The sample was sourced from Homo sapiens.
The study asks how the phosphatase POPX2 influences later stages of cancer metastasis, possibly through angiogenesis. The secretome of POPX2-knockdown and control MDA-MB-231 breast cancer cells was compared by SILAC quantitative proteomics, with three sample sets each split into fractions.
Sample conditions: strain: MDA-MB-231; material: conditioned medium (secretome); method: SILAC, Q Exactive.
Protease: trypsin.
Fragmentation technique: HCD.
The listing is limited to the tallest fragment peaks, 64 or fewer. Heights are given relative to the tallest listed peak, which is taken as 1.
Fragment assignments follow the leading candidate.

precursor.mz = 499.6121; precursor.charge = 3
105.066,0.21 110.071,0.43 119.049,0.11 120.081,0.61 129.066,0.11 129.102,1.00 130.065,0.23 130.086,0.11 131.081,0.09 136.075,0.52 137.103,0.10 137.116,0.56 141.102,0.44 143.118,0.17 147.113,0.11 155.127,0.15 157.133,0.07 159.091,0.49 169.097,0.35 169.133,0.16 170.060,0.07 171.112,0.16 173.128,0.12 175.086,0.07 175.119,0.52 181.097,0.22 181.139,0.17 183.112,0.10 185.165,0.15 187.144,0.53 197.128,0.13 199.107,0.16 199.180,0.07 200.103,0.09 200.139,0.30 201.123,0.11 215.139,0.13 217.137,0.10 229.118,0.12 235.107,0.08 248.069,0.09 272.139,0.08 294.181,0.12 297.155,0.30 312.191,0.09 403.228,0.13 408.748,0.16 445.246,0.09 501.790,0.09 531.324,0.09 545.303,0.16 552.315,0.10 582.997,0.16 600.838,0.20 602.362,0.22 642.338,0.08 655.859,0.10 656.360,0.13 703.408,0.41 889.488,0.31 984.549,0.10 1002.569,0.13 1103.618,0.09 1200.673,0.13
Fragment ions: 175.119: y(1) +R; 403.228: y(3) +LD; 531.324: y(4) +K; 602.362: y(5) +A; 703.408: y(6) +T; 889.488: y(7) +W; 445.246: y(7) 2+; 1002.569: y(8) +L; 501.790: y(8) 2+; 1103.618: y(9) +T; 552.315: y(9) 2+; 1200.673: y(10) +P; 600.838: y(10) 2+; 169.097: b(2) +PA; 297.155: b(3) +Q; 272.139: y(2)-H2O; 655.859: y(11)-H2O 2+; 656.360: y(11)-NH3 2+; 141.102: a(2); 294.181: int PTL-H2O; 312.191: int PTL; 159.091: W immonium
Peptide candidates:
* PAQPTLWTAKLDR (99%)
PTMs: none
Chemical formula: C68H109N19O19
Precursor mass error: -0.2 ppm
Protein: Transmembrane protein 132A (TMEM132A, Q24JP5)
Organism: Homo sapiens
Precursor neutral mass: 1495.814 Da
Order not shown by the fragments: P1-A2, L11-D12